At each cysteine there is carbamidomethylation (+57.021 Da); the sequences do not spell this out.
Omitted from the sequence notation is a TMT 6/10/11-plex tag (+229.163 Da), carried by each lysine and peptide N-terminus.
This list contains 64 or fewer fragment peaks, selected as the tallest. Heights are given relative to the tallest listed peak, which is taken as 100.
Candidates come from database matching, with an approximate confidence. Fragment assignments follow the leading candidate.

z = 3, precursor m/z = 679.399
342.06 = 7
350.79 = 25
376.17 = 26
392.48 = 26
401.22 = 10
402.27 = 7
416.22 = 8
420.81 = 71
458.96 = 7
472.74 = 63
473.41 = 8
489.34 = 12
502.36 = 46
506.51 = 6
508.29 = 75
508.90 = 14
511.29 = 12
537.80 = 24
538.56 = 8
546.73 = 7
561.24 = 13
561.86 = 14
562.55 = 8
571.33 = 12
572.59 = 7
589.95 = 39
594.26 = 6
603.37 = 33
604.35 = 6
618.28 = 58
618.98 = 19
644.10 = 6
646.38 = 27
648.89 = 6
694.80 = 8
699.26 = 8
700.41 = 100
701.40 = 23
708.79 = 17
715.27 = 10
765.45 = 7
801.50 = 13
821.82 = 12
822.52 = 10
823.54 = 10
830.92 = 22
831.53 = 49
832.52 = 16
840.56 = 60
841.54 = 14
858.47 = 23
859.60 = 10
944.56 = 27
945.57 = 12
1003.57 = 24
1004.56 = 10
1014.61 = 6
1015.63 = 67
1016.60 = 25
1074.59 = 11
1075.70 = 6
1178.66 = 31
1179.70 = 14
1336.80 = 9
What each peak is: 376.17 -> y1, 489.34 -> y2, 603.37 -> y3, 700.41 -> y4, 350.79 -> y4++, 801.50 -> y5, 401.22 -> y5++, 858.47 -> y6, 511.29 -> y7++, 546.73 -> y8++, 571.33 -> b3, 416.22 -> b5++, 944.56 -> b6, 472.74 -> b6++, 1015.63 -> b7, 508.29 -> b7++, 1178.66 -> b8, 589.95 -> b8++, 618.28 -> b9++, 1336.80 -> b10, 830.92 -> b13++, 1003.57 -> y7-H2O, 502.36 -> y7-H2O++, 1074.59 -> y8-H2O, 537.80 -> y8-H2O++, 594.26 -> y9-H2O++, 765.45 -> b12-H2O++, 604.35 -> y3 13C, 701.40 -> y4 13C, 859.60 -> y6 13C, 945.57 -> b6 13C, 1004.56 -> y7-H2O 13C, 1016.60 -> b7 13C, 1075.70 -> y8-H2O 13C, 1179.70 -> b8 13C
Possible identities:
  LVEPYIAYGTPNLK: high
Modifications: only the fixed ones; Matched intensity: 65%; Cleavages seen: 10 of 13; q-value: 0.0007; Source protein: Ribosomal protein L30 ferredoxin-like fold domain-containing protein (PCAL00307_LOCUS12608, A0A7S4E8W3); Residues: 125-138; Protein's organism: Pelagomonas calceolata

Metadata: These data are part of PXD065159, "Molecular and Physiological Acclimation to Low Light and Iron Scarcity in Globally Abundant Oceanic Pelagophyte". Source species: Pelagomonas calceolata. Experimental condition: strain: CCMP1756; material: cells; medium: Aquil synthetic seawater; mixed conditions: iron replete, deplete and resupply at high and low light, day and night, plus pooled reference; fraction: 3. The digesting enzyme was trypsin. Tandem mass spectra were obtained on LTQ Orbitrap Velos by means of CID fragmentation. Expect fragment mass errors of up to 0.5 m/z.